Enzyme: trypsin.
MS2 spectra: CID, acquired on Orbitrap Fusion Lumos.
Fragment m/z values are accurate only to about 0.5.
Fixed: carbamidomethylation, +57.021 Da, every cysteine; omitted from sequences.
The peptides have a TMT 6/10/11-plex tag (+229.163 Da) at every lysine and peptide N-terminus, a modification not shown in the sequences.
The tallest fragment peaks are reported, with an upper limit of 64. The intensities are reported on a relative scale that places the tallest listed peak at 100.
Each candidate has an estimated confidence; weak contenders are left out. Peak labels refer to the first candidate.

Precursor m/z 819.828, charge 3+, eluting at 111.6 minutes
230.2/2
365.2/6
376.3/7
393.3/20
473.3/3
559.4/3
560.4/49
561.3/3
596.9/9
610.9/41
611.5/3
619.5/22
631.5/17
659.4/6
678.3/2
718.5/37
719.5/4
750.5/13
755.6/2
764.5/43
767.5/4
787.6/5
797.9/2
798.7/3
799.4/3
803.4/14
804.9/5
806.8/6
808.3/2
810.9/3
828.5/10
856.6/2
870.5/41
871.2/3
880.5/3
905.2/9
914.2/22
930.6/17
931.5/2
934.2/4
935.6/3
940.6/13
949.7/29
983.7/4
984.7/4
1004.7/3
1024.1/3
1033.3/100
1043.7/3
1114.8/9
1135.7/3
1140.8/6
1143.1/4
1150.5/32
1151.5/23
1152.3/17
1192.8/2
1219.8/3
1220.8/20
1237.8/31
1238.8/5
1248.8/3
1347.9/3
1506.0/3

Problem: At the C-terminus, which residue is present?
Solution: Lysine, written K.

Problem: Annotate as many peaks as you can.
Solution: 376.3 y1, 560.4 y3, 631.5 y4, 718.5 y5, 930.6 y7, 1043.7 y8, 1140.8 y9, 1237.8 y10, 619.5 y10²⁺, 934.2 y14²⁺, 984.7 y15²⁺, 1033.3 y16²⁺, 393.3 b1, 1220.8 b7, 610.9 b7²⁺, 659.4 b8²⁺, 764.5 b10²⁺, 914.2 b13²⁺, 949.7 b14²⁺, 1219.8 y10-H2O, 1024.1 y16-H2O²⁺, 755.6 b10-H2O²⁺, 905.2 b13-H2O²⁺, 940.6 b14-H2O²⁺, 365.2 a1, 870.5 b12²⁺ or y13²⁺, 561.3 y3 M+1, 931.5 y7 M+1, 1238.8 y10 M+1

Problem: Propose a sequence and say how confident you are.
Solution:
#1 YPTQSGKPPLLVSAPSK (prob. 99%)

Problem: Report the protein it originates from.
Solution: ATP-dependent RNA helicase DDX24 (DDX24, Q9GZR7), residues 809 to 825.